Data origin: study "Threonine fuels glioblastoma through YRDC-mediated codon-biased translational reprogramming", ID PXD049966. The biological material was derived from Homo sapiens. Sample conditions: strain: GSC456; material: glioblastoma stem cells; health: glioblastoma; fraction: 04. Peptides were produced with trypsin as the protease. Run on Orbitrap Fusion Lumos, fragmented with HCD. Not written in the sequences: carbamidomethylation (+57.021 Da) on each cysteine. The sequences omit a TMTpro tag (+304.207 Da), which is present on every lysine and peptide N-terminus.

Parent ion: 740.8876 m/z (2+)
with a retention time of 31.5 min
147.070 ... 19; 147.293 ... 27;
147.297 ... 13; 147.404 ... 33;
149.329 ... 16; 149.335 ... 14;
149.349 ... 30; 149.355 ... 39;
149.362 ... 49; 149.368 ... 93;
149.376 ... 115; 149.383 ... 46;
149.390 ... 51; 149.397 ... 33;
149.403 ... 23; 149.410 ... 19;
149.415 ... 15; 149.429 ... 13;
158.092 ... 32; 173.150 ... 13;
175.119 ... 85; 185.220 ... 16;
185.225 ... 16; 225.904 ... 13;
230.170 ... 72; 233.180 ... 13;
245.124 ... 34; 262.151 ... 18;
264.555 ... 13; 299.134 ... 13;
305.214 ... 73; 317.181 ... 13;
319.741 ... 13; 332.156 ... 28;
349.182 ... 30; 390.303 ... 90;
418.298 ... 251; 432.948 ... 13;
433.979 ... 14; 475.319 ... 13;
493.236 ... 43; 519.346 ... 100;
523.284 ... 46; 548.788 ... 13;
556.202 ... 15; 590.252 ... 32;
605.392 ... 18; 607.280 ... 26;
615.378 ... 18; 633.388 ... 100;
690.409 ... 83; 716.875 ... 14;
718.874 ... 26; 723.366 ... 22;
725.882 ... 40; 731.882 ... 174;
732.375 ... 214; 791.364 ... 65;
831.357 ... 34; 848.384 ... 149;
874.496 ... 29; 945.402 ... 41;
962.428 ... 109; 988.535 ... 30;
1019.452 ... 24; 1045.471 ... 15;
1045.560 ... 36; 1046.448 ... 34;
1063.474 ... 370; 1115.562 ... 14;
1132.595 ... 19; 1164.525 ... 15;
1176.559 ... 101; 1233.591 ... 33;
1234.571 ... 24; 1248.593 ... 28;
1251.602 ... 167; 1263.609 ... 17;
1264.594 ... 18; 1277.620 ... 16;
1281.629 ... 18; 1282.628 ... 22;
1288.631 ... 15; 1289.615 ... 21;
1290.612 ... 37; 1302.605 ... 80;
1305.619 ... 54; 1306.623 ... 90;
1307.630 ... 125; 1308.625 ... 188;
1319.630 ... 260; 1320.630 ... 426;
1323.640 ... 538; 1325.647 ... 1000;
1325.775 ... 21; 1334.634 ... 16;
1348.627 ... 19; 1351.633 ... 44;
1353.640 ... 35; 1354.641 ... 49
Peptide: LTNGPSNGSSSR
Estimated probability: 0.99
Close rivals: none
PTMs: only the fixed ones; Theoretical neutral mass: 1479.7602 Da; Taxon: Homo sapiens
Matched peaks: y1 at 175.119, y2 at 262.151, y3 at 349.182, y5 at 493.236, y6 at 607.280, y8 at 791.364, y9 at 848.384, y10 at 962.428, y11 at 1063.474, b1 at 418.298, b2 at 519.346, b3 at 633.388, b4 at 690.409, b6 at 874.496, b7 at 988.535, b8 at 1045.560, b9 at 1132.595, y1-NH3 at 158.092, y2-NH3 at 245.124, y3-NH3 at 332.156, y6-NH3 at 590.252, y9-NH3 at 831.357, y10-NH3 at 945.402, y11-H2O at 1045.471, y11-NH3 at 1046.448, b3-H2O at 615.378, b9-NH3 at 1115.562, a1 at 390.303, a3 at 605.392, parent-H2O^2 at 731.882, parent-NH3^2 at 732.375, internal PSN at 299.134, intact tag at 305.214